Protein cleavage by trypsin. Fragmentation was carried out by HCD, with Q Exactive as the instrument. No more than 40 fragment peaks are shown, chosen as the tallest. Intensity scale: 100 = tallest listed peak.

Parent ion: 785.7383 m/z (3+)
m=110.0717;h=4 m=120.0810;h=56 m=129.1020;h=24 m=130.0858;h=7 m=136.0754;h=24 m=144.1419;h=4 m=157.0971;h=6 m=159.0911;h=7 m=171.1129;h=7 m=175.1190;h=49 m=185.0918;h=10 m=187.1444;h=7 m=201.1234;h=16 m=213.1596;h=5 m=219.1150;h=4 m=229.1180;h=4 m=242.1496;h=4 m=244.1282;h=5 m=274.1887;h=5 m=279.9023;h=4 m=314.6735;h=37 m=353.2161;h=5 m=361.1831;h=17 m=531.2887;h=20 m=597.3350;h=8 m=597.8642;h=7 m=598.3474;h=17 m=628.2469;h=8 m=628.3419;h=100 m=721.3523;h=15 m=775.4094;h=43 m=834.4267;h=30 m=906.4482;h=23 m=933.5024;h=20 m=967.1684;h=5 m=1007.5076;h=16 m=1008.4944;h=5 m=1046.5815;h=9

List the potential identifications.
KDLYSNIVLSGGTTMFPGIADR [0.99]

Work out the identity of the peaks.
ion	m/z
imm F	120.0810
imm Y	136.0754
int GI	171.1129
y(1)	175.1190
int LS	201.1234
int IV	213.1596
int DL	229.1180
int GIA	242.1496
b(2)	244.1282
y(6) 2+	314.6735
y(3)	361.1831
y(5)	531.2887
y(6)	628.3419
b(6)	721.3523
y(7)	775.4094
b(7)	834.4267
y(8)	906.4482
b(8)	933.5024
y(9)	1007.5076
b(9)	1046.5815

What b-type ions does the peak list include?
b2, b6, b7, b8 and b9.

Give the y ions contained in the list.
y1, y3, y5, y6, y7, y8 and y9.

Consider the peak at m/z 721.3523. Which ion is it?
m/z 721.3523: b(6), the first 6 residues (KDLYSN), charge 1+.